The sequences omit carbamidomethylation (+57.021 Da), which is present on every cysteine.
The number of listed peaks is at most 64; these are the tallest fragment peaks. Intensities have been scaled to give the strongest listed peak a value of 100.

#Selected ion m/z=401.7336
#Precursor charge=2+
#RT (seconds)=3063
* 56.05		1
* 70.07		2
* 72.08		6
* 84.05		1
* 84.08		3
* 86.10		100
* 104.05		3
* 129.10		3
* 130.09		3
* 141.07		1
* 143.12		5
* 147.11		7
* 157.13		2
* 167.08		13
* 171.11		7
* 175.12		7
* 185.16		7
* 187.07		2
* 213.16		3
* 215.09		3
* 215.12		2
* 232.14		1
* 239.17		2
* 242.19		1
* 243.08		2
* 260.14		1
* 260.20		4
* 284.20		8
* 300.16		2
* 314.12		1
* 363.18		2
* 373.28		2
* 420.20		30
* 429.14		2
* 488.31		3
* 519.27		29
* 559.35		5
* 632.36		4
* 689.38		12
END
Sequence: LGIVGMGR
Confidence: secure, 99%
Could also be: none
Calculated monoisotopic mass: 801.4531 Da
Mass error: -0.6 ppm
Measured neutral mass: 801.453 Da
Order not fixed by the main ion series: none
Fragment matches: 72.08: Imm-V, 86.10: Imm-L/I, 104.05: Imm-M, 143.12: a2, 171.11: b2, 175.12: y1, 185.16: int(IV-28), 213.16: int(IV), 215.12: y2-17, 232.14: y2, 260.14: y5^2, 284.20: b3, 363.18: y3, 420.20: y4, 519.27: y5, 632.36: y6, 689.38: y7

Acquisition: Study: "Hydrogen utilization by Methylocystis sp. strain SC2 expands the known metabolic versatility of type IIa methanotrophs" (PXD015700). Source organism: Methylocystis hydrogenophila. Recorded for this sample: strain: SC2; material: cells. The digest was prepared with trypsin. Mass spectrometer: Q Exactive.